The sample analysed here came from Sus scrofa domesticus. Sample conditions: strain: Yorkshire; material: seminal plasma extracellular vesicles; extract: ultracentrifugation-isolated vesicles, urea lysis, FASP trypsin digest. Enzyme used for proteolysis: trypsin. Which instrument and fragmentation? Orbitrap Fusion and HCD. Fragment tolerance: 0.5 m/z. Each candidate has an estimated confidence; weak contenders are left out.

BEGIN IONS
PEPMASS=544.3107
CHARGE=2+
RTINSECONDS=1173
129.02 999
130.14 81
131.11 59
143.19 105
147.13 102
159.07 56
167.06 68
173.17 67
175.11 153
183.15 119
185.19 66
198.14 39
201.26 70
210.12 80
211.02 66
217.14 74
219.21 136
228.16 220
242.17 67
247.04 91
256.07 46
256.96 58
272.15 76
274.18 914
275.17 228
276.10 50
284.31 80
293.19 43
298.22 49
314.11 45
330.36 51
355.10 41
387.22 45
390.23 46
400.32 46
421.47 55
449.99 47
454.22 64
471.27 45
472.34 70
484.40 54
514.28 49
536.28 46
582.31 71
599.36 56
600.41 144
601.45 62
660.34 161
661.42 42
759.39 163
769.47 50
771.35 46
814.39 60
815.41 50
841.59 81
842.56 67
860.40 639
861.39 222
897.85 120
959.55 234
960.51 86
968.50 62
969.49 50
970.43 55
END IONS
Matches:
1) KVTVN(+0.98)GVDVR (confidence 0.85)
Modifications: deamidation on N5 | Mass error: +3.2 ppm | Matched intensity: 44% | Bonds covered: 7 of 9 | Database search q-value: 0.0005 | Neutral mass: 1086.607 Da | Residues whose order the peaks leave open: N5-G6, V7-D8
Annotation:
y1: 175.11
b2-H2O: 210.12
b2: 228.16
y2: 274.18
a4: 400.32
b6-H2O: 582.31
b6: 600.41
b6 M+1: 601.45
y6: 660.34
y6 M+1: 661.42
y7: 759.39
b8: 814.39
y8: 860.40
y8 M+1: 861.39
y9: 959.55
y9 M+1: 960.51